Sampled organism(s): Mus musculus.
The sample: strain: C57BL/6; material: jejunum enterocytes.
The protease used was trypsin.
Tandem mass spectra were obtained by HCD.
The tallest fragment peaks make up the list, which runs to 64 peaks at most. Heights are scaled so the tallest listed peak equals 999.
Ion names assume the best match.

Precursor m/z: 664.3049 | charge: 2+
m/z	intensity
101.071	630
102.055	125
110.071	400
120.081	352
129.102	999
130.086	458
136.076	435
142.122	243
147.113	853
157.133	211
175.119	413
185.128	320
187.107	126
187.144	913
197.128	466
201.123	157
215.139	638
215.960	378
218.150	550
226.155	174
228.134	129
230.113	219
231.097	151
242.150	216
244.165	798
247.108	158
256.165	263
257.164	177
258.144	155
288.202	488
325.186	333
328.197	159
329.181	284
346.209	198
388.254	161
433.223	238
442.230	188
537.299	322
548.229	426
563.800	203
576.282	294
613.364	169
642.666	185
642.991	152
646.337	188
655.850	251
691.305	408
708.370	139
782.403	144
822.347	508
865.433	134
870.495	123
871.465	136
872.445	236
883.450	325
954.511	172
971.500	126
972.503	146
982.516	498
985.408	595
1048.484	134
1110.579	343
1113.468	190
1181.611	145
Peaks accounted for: 101.071 imm Q, 129.102 y1-H2O, 130.086 y1-NH3, 136.076 imm Y, 147.113 y1, 187.144 a2, 197.128 b2-H2O, 215.139 b2, 226.155 y2-H2O, 244.165 y2, 325.186 b3-H2O, 548.229 y10-H2O 2+, 576.282 y6, 691.305 y7, 822.347 y8, 985.408 y9, 1113.468 y10
Interpretation: LTQYMDGSGMPK, probability 0.99
Mods: none | Chemical formula: C56H90N14O19S2 | Monoisotopic mass: 1326.5948 Da | Backbone bonds with an ion: 7 of 11 | Protein match: Calcium/calmodulin-dependent protein kinase type II subunit delta (Camk2d, Q6PHZ2) | Position in protein: 434-445 | Stretches of unproven order: L1-T2, G7-M10